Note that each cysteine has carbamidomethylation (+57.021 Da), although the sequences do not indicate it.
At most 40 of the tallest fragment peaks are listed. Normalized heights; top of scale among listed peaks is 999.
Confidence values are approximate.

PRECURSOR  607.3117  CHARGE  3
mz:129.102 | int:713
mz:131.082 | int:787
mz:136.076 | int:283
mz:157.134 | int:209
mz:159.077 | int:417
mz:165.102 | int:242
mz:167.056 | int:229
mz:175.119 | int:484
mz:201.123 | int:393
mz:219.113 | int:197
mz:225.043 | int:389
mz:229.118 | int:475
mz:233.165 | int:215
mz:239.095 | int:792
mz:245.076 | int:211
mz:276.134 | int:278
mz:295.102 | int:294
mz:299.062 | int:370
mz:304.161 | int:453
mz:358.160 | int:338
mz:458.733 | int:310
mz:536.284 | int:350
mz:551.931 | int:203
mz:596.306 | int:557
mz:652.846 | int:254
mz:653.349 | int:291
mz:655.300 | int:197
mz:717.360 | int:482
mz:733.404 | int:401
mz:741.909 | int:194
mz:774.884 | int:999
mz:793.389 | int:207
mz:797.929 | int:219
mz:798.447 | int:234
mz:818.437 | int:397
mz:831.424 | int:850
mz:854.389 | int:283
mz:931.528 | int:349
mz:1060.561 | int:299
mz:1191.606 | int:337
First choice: SALDEIMEIEEEKKR - 99%
Chemical formula: C76H130N20O29S
Calculated mass: 1818.9033 Da
Explained intensity: 49%
Backbone bonds with an ion: 8 of 14
From protein: DNA/RNA-binding protein KIN17 (KIN, O60870)
Protein's organism: Homo sapiens
Order not fixed by the main ion series: S1-A2, D4-E5, E10-K14
Explained peaks:
m/z 131.082: a2
m/z 159.077: b2
m/z 175.119: y1
m/z 201.123: int LD-CO
m/z 229.118: int LD
m/z 245.076: int DE
m/z 358.160: int LDE
m/z 596.306: y9++
m/z 652.846: y10++
m/z 653.349: y10++ isotope
m/z 774.884: y12++
m/z 818.437: y6
m/z 831.424: y13++
m/z 931.528: y7
m/z 1060.561: y8
m/z 1191.606: y9

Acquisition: The sample derives from Homo sapiens. The sample: strain: HEK293T; material: cells. Enzymatic digestion was performed using trypsin. The fragmentation method was HCD.